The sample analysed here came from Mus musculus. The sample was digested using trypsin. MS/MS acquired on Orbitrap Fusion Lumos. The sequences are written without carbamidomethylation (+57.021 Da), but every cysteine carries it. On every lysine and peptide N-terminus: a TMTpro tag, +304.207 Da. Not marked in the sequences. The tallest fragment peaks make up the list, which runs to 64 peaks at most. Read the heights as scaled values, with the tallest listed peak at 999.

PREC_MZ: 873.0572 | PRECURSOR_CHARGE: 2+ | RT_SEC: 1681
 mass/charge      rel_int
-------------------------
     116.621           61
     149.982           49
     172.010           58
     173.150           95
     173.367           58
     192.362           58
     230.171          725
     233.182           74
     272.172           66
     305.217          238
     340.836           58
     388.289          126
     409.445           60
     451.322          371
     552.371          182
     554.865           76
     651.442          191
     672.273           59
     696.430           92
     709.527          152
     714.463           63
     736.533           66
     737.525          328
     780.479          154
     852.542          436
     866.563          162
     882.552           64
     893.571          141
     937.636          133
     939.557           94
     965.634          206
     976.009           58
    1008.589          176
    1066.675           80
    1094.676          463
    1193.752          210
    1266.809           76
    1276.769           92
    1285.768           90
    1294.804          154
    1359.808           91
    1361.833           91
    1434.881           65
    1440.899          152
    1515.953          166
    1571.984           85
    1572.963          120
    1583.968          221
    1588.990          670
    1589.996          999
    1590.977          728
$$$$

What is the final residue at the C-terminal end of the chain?
K (lysine).

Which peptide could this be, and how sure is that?
1. KDIEVTK, probability 98%

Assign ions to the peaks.
  305.217 intact tag
  451.322 y(1)
  552.371 y(2)
  651.442 y(3)
  709.527 a(1)
  737.525 b(1)
  780.479 y(4)
  852.542 b(2)
  893.571 y(5)
  937.636 a(3)
  965.634 b(3)
  1008.589 y(6)
  1066.675 a(4)
  1094.676 b(4)
  1193.752 b(5)
  1276.769 b(6)-H2O
  1294.804 b(6)

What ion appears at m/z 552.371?
At m/z 552.371: y(2), corresponding to the last 2 residues (TK), charge 1+.